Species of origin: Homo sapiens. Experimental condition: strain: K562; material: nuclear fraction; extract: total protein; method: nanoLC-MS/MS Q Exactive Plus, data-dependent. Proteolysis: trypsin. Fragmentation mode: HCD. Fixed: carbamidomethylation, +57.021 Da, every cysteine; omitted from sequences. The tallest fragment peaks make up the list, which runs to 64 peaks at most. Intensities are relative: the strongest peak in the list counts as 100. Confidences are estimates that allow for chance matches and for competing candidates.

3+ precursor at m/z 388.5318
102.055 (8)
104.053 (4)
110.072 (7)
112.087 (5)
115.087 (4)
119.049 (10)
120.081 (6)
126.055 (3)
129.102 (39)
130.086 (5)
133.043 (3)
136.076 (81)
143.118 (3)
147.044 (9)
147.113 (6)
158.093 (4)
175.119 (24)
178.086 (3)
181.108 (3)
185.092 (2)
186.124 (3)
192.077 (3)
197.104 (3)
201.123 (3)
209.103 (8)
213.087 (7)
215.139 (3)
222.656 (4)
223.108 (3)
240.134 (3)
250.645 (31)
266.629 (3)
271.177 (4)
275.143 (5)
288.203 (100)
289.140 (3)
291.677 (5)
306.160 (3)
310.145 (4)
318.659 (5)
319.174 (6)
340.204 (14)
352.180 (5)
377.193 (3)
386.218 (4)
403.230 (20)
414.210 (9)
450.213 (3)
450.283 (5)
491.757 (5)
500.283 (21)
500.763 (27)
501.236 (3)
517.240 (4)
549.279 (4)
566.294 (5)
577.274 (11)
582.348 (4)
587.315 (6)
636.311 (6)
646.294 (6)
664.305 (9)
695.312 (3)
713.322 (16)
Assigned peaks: 175.119: y1 +R; 288.203: y2 +L; 403.230: y3 +D; 500.283: y4 +P; 250.645: y4^2+; 587.315: y5 +S; 500.763: y9^2+; 377.193: b3 +YGR; 577.274: b5 +AE; 289.140: b5^2+; 664.305: b6 +S; 158.093: y1-NH3; 271.177: y2-NH3; 491.757: y9-H2O^2+; 646.294: b6-H2O; 549.279: a5; 636.311: a6; 185.092: SP internal; 213.087: PD internal; 414.210: GRAE internal; 102.055: immonium E; 112.087: immonium R-NH3; 136.076: immonium Y
Call: YGRAESPDLR
Est. probability: 99%
Modifications: none
Elemental formula: C49H78N16O17
Calculated monoisotopic mass: 1162.5731 Da
Intensity explained: 63%
Bond coverage: 7 of 9
Neutral mass: 1162.574 Da
Stretches of unproven order: G2-R3, A4-E5